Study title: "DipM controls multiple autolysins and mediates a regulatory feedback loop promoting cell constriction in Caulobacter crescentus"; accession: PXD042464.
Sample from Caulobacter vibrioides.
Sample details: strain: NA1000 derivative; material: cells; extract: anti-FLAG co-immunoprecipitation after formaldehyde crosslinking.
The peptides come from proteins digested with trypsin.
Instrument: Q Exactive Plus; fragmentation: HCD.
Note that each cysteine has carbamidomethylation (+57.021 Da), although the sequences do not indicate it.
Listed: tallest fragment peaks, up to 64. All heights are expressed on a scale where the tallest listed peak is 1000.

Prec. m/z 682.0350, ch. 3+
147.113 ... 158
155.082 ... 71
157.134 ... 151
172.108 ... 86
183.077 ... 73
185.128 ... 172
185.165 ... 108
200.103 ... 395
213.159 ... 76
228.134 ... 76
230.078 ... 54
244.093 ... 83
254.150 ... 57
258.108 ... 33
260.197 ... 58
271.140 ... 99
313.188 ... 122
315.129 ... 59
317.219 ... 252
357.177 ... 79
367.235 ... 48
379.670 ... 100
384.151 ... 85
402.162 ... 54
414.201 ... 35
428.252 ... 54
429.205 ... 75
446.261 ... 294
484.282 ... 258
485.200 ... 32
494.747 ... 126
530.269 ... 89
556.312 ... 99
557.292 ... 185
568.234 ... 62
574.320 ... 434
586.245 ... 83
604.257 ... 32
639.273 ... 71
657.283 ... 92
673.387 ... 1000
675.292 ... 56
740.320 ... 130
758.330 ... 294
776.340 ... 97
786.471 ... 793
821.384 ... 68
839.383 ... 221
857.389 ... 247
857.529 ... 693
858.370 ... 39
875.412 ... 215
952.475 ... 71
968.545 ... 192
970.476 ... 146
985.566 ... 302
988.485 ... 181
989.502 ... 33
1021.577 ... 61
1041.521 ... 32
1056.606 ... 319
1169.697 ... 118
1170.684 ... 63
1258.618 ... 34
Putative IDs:
  AGDGTTTATVLAQAIVQEGLK [99%]
PTMs: none
Chemical formula: C87H150N24O32
Theoretical neutral mass: 2043.0848 Da
Precursor error: -0.8 ppm
Share of listed intensity explained: 76%
Cleavages seen: 15 of 20
Protein: Chaperonin GroEL (groEL, B8H163)
Location: 85-105
Observed mass: 2043.083 Da
Order not fixed by the main ion series: A1-D3, G4-T5, Q13-A14
Ions assigned:
147.11 y1
157.13 LA-CO internal
172.11 AQ-CO internal
185.13 LA internal
185.17 VL-CO internal
200.10 AQ internal
213.16 VL internal
228.13 VQ internal
230.08 GDG internal
244.09 b3
258.11 QE internal
260.20 y2
271.14 AQA internal
313.19 LAQ internal
315.13 QEG internal
317.22 y3
357.18 VQE internal
384.15 b5-H2O
402.16 b5
414.20 VQEG internal
428.25 y4-H2O
446.26 y4
484.28 y9-H2O 2+
485.20 b6-H2O
556.31 y5-H2O
557.29 y5-NH3
574.32 y5
586.25 b7-H2O
604.26 b7
657.28 b8-H2O
673.39 y6
675.29 b8
758.33 b9-H2O
776.34 b9
786.47 y7
875.41 b10
968.55 y9-NH3
970.48 b11-H2O
985.57 y9
988.49 b11
1041.52 b12-H2O
1056.61 y10
1169.70 y11
1258.62 b14